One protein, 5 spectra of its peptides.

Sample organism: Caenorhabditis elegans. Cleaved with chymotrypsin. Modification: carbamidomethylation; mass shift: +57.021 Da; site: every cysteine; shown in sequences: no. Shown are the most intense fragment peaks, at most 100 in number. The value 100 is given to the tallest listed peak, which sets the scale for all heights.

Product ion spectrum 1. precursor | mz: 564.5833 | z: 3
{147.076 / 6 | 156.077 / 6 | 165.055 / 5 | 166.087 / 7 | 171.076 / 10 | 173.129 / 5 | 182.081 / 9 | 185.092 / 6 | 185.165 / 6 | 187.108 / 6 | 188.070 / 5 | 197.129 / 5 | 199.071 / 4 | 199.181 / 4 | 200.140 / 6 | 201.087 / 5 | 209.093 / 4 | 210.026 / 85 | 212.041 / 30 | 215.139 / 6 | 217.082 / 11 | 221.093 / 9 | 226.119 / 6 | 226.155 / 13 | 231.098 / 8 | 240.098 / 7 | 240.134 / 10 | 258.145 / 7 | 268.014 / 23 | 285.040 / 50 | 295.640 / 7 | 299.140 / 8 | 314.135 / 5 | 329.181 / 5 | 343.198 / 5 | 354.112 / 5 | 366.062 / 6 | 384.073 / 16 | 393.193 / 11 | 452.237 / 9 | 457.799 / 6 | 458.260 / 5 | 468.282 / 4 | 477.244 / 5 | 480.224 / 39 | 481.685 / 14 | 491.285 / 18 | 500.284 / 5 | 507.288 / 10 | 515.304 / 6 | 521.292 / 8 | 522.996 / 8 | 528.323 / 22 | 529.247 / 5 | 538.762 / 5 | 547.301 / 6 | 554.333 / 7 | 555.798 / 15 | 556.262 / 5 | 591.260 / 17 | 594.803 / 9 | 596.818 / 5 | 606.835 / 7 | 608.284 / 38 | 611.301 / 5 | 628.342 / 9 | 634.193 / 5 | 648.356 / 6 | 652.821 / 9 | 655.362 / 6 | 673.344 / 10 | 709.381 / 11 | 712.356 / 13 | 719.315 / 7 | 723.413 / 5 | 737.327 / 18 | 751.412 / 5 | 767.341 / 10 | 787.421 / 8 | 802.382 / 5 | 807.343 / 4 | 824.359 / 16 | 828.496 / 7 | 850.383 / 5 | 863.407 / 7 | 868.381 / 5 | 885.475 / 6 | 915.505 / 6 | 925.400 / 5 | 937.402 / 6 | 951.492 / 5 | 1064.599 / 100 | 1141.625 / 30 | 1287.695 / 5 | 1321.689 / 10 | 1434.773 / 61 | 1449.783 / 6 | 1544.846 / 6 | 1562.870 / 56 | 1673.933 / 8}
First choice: YGMKESATSEQSSRM (confidence 99%)
Ions assigned: b_2 = 221.093, y_5-H2O 2+ = 295.640, y_3 = 393.193, a_4 = 452.237, b_4 = 480.224, b_5-H2O = 591.260, y_5 = 608.284, y_6-H2O = 719.315, y_6 = 737.327, b_7 = 767.341, y_7 = 824.359, b_8-H2O = 850.383, b_8 = 868.381, y_8 = 925.400

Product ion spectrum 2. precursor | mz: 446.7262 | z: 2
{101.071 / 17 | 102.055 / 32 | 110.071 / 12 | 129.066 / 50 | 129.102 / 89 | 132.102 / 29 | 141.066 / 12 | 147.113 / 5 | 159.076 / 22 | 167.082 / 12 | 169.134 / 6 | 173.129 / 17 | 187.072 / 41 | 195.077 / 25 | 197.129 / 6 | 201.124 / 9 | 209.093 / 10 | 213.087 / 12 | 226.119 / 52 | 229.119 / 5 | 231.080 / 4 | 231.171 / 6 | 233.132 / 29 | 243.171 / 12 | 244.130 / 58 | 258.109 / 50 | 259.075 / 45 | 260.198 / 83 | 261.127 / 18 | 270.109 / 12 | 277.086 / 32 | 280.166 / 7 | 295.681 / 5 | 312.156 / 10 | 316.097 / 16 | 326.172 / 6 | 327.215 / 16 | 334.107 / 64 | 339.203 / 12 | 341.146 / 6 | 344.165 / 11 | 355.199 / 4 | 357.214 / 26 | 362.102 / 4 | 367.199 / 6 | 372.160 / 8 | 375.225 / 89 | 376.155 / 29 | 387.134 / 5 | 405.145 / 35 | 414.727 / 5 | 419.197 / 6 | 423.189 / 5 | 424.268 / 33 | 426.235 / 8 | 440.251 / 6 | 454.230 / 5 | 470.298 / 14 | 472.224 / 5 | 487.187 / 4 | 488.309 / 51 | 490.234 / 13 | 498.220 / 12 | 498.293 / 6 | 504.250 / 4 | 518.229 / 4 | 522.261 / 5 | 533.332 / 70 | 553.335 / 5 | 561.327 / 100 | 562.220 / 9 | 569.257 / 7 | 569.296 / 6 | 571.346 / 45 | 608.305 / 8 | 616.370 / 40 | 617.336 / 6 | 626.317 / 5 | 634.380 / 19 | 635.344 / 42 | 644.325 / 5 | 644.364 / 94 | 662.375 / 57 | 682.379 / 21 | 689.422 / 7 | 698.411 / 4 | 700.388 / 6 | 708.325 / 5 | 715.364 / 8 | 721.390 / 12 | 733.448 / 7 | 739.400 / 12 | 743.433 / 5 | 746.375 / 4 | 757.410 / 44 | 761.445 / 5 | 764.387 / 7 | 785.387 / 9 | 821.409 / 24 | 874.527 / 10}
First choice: AGEM[+15.9949]IDKL (confidence 99%)
Ions assigned: a_2 = 101.071, Imm-E = 102.055, b_2 = 129.066, y_1 = 132.102, y_2-NH3 = 243.171, b_3 = 258.109, y_2 = 260.198, internal GEM[+15.9949]-H2O = 316.097, internal GEM[+15.9949] = 334.107, b_4-CH4SO = 341.146, y_3-H2O = 357.214, y_3 = 375.225, internal M[+15.9949]ID = 376.155, b_4-H2O = 387.134, b_4 = 405.145, precursor-CH4SO 2+ = 414.727, b_5-CH4SO = 454.230, y_4-H2O = 470.298, y_4 = 488.309, a_5 = 490.234, internal M[+15.9949]IDK = 504.250, b_5 = 518.229, b_6-CH4SO = 569.257, y_5-CH4SO = 571.346, y_5-H2O = 617.336, y_5 = 635.344, y_6-CH4SO = 700.388, y_6-H2O = 746.375, y_7-CH4SO = 757.410, y_6 = 764.387, y_7 = 821.409

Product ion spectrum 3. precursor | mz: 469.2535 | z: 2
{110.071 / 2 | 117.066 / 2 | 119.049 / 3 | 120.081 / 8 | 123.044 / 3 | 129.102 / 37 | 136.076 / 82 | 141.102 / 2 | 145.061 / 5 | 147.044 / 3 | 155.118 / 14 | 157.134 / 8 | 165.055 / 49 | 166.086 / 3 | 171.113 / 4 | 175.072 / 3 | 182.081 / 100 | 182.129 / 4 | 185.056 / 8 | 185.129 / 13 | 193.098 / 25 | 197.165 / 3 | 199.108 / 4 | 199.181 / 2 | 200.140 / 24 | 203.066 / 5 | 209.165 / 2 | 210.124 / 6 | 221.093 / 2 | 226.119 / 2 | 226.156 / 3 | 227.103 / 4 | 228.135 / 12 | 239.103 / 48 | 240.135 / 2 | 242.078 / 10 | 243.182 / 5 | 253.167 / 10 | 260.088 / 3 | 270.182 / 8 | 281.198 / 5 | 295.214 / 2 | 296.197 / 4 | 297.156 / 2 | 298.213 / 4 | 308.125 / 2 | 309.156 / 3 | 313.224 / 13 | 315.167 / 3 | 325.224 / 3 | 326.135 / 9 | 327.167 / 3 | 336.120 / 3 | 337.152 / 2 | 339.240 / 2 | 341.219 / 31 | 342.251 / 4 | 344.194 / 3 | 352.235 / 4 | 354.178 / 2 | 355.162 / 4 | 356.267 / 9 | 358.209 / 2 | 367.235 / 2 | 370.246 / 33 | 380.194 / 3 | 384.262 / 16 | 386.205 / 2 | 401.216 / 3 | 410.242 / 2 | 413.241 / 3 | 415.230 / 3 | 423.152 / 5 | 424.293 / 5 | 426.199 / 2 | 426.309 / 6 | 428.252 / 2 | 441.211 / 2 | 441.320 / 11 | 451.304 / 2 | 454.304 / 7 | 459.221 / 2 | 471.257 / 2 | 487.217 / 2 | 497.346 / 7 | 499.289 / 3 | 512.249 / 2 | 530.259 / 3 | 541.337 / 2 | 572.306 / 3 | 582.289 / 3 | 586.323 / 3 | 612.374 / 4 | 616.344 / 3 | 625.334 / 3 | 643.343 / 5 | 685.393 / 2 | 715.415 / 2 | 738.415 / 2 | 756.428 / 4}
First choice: AKAILDSGY (confidence 98%)
Ions assigned: internal SG-CO = 117.066, Imm-Y = 136.076, internal SG = 145.061, internal AI-CO = 157.134, internal DS-CO = 175.072, y_1 = 182.081, b_2-H2O = 182.129, internal DS-H2O = 185.056, internal AI = 185.129, b_2 = 200.140, internal DS = 203.066, y_2-H2O = 221.093, y_2 = 239.103, internal DSG-H2O = 242.078, a_3 = 243.182, b_3-H2O = 253.167, internal DSG = 260.088, internal AIL = 298.213, y_3-H2O = 308.125, internal KAI = 313.224, y_3 = 326.135, a_4 = 356.267, b_4-NH3 = 367.235, b_4 = 384.262, internal AILD = 413.241, y_4-H2O = 423.152, internal KAIL = 426.309, b_5 = 497.346, b_6 = 612.374, b_8-H2O = 738.415, b_8 = 756.428

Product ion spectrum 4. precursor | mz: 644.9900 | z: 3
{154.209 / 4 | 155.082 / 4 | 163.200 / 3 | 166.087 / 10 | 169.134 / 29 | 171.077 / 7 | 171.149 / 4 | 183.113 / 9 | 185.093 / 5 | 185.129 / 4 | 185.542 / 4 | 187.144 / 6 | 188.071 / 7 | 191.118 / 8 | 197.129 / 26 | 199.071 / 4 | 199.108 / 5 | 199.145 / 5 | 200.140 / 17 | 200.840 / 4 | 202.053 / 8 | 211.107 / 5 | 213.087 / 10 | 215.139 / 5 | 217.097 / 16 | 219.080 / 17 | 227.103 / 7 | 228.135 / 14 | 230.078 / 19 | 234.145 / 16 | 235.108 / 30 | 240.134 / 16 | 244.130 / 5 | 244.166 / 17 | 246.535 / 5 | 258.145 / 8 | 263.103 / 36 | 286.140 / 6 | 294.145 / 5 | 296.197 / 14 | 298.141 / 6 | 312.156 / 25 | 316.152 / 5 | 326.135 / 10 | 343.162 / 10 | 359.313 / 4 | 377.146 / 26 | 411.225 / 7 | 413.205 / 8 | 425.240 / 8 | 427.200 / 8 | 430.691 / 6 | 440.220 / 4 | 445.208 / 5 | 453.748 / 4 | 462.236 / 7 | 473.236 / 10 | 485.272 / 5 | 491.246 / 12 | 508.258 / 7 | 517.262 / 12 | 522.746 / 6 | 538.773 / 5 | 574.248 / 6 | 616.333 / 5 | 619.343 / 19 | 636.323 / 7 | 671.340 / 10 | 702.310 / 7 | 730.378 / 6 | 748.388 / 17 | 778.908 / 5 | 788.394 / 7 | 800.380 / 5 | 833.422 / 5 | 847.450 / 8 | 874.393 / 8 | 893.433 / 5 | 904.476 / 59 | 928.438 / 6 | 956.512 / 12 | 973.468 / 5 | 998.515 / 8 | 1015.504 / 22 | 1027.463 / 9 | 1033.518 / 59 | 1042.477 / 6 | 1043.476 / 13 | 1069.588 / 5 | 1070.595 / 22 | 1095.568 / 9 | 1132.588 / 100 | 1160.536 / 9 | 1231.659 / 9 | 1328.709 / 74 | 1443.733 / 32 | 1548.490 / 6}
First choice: FDNIDPVVEGVEKQESK (confidence 99%)
Ions assigned: internal PV-CO = 169.134, internal VV-CO = 171.149, internal DP-CO = 185.093, internal PV = 197.129, internal VV = 199.145, internal NI-CO = 200.140, internal DP = 213.087, internal NI = 228.135, internal DN = 230.078, y_2 = 234.145, a_2 = 235.108, internal EK-H2O = 240.134, internal EK = 258.145, b_2 = 263.103, internal VEG = 286.140, internal PVV = 296.197, internal DPV = 312.156, internal DNI = 343.162, b_3 = 377.146, internal DPVV = 411.225, internal IDPV = 425.240, y_4-H2O = 473.236, internal VEKQ = 485.272, y_4 = 491.246, y_9-H2O 2+ = 508.258, y_9 2+ = 517.262, y_11 2+ = 616.333, y_5 = 619.343, b_6 = 702.310, y_6-H2O = 730.378, y_6 = 748.388, y_14 2+ = 778.908, y_7 = 847.450, y_8 = 904.476, y_9-H2O = 1015.504, y_9 = 1033.518, y_10 = 1132.588, y_11 = 1231.659, y_12 = 1328.709, y_13 = 1443.733

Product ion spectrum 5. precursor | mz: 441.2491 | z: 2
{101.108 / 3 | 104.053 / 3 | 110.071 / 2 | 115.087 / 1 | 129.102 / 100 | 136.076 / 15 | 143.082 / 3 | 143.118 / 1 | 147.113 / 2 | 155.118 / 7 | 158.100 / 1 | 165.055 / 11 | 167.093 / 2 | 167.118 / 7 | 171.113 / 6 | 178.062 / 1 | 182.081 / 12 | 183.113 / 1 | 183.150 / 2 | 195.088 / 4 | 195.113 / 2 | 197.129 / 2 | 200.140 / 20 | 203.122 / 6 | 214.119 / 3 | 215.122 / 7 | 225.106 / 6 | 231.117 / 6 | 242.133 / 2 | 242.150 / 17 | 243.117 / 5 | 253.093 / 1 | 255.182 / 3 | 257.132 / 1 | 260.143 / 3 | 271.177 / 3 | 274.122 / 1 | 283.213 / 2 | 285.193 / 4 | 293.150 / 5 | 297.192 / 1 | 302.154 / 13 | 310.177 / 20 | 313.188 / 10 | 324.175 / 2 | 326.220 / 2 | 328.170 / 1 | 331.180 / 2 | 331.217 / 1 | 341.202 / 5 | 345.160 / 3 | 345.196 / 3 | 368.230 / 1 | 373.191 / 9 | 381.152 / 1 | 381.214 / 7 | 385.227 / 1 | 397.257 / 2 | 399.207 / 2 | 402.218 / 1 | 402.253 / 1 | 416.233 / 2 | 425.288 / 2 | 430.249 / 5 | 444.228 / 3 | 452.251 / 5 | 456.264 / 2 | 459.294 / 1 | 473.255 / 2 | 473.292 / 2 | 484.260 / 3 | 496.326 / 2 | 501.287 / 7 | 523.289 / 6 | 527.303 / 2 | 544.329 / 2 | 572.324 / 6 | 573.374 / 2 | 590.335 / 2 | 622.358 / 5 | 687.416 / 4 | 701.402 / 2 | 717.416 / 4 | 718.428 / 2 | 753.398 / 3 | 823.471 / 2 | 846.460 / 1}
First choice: KMVAAAKY (confidence 99%)
Ions assigned: a_1 = 101.108, Imm-M = 104.053, Imm-Y = 136.076, y_1 = 182.081, internal AAA = 214.119, b_2-H2O = 242.133, internal VAA = 242.150, b_2-NH3 = 243.117, b_2 = 260.143, internal AAK = 271.177, y_2-NH3 = 293.150, internal MVA = 302.154, y_2 = 310.177, internal VAAA = 313.188, a_3 = 331.217, b_3-H2O = 341.202, internal MVAA = 373.191, y_3 = 381.214, a_4 = 402.253, b_4 = 430.249, y_4 = 452.251, a_5 = 473.292, b_5-NH3 = 484.260, b_5 = 501.287, y_5 = 523.289, a_6 = 544.329, b_6 = 572.324, y_6 = 622.358, y_7 = 753.398

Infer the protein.
F-ATPase gamma subunit (CELE_Y69A2AR.18, Q95XJ0).

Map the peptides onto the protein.
KMVAAAKY (49-56), FDNIDPVVEGVEKQESK (77-93), AKAILDSGY (172-180), YGMKESATSEQSSRM (242-256), AGEMIDKL (266-273).

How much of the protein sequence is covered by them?
The peptides include 57 of the 299 residues of the protein (19%).